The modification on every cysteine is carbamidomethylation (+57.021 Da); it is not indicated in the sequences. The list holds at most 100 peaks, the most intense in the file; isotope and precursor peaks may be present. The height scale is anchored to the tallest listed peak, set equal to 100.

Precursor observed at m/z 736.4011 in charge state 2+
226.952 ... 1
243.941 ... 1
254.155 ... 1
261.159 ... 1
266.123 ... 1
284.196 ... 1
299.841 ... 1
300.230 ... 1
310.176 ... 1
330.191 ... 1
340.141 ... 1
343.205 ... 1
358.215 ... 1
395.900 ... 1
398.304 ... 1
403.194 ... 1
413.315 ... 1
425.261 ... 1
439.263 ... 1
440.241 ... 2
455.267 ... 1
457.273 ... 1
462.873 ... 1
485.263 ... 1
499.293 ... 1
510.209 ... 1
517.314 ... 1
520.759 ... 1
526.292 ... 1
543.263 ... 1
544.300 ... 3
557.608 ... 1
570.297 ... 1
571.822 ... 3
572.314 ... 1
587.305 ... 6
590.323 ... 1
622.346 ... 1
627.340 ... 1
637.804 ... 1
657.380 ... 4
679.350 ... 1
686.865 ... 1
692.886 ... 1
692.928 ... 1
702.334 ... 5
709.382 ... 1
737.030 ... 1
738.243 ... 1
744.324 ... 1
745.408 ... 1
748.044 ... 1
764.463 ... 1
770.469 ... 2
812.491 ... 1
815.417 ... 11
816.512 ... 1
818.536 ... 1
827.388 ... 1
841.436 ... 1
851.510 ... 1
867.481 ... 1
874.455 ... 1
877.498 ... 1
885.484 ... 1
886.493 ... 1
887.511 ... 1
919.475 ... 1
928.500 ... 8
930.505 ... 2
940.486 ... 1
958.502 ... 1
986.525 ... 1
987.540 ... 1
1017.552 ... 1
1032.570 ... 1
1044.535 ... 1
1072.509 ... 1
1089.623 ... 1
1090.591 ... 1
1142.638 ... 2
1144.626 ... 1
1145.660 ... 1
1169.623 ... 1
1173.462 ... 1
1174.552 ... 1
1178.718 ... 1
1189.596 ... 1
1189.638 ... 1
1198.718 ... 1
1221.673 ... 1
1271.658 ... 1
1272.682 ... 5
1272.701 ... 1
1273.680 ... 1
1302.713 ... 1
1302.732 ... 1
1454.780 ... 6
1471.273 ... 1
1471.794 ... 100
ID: SLEK(hib)ILDFHQR, very likely
Modifications: hydroxyisobutyrylation on K4 | Elemental formula: C66H106N18O20 | Calculated monoisotopic mass: 1470.7831 Da | Bonds covered: 8 of 10 | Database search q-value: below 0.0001 | Protein match: FERM, ARHGEF and pleckstrin domain-containing protein 2 (Farp2, Q91VS8) | Residues: 196-206 | Taxon: Mus musculus
Assignments: 440.241 -> y3, 587.305 -> y4, 702.334 -> y5, 815.417 -> y6, 928.500 -> y7, 1142.638 -> y8, 571.822 -> y8(2+), 692.886 -> y10(2+), 544.300 -> b4, 657.380 -> b5, 770.469 -> b6, 885.484 -> b7, 1032.570 -> b8, 1169.623 -> b9, 627.340 -> y9-H2O(2+), 526.292 -> b4-H2O, 867.481 -> b7-H2O, 1471.794 -> prec

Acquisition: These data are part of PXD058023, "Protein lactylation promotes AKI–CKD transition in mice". The sample was taken from Mus musculus. Sample details: material: kidney. Cleaved with trypsin. Tandem mass spectra were obtained on timsTOF Pro. Multiply charged fragments may be listed at their singly charged m/z, since the data were charge-deconvoluted.